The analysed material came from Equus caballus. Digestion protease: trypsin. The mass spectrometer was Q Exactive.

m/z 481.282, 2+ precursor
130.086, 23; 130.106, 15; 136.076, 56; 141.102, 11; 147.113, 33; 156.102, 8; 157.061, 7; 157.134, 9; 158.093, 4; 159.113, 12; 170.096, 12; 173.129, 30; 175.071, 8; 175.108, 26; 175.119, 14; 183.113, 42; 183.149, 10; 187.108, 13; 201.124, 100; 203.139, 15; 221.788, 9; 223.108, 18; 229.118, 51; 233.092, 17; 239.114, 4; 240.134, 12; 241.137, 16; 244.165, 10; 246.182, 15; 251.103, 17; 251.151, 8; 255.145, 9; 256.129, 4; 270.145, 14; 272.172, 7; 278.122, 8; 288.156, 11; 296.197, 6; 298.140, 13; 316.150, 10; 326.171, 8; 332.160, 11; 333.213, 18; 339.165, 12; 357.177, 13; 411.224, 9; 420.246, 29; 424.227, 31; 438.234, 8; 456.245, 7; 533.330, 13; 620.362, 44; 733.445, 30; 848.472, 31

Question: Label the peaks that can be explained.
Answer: 147.113 [y1], 246.182 [y2], 333.213 [y3], 420.246 [y4], 533.330 [y5], 620.362 [y6], 733.445 [y7], 848.472 [y8], 229.118 [b2], 130.086 [y1-NH3], 411.224 [b4-H2O], 201.124 [a2], 157.061 [int(SS-H2O)], 159.113 [int(SV-CO)], 175.071 [int(SS)], 187.108 [int(SV)], 270.145 [int(SLS-H2O)], 288.156 [int(SLS)], 298.140 [int(DIS-H2O)], 316.150 [int(DIS)]

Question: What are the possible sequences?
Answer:
  IDISLSSVK	very high

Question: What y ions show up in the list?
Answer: y1, y2, y3, y4, y5, y6, y7 and y8.

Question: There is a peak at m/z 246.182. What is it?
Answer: The annotation at m/z 246.182 is y2, which stands for the last 2 residues (VK), charge 1+.